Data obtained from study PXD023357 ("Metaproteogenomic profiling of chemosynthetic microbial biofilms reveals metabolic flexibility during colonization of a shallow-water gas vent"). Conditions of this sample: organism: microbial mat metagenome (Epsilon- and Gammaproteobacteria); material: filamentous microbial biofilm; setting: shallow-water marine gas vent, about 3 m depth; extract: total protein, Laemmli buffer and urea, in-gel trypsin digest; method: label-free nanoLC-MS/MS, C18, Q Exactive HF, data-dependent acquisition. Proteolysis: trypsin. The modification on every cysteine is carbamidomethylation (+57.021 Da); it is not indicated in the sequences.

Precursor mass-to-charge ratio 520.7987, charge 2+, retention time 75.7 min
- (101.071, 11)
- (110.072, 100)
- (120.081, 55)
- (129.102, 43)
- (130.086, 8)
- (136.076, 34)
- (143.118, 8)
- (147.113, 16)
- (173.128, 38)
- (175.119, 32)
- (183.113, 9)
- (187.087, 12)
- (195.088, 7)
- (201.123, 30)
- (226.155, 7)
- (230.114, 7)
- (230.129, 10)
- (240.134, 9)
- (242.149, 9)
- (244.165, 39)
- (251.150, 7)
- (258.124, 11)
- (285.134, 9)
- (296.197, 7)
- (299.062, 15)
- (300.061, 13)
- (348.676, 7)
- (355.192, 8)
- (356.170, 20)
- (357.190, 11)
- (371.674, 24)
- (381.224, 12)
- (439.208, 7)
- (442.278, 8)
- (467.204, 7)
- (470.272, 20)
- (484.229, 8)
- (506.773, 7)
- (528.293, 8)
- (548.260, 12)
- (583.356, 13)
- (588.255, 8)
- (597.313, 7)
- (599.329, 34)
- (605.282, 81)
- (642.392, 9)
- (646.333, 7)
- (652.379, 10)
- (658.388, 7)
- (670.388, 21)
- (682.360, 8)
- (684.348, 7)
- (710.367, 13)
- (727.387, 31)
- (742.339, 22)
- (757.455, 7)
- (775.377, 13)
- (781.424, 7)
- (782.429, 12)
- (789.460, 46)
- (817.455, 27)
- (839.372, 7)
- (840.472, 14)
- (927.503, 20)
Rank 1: LSIQAFHPK [0.99]
Modified residues: none
Elemental formula: C49H77N13O12
Mass error: +1.3 ppm
Bonds covered: 8 of 8
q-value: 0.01
Fragment ions: y1 147.113, y2 244.165, y3 381.224, y4 528.293, y5 599.329, y6 727.387, y7 840.472, y8 927.503, b2 201.123, y1-H2O 129.102, y1-NH3 130.086, y2-H2O 226.155, y6-NH3 710.367, b2-H2O 183.113, b3-H2O 296.197, a2 173.128, internal AFH 356.170, internal QAFH 484.229, immonium Q 101.071, immonium H 110.072, immonium F 120.081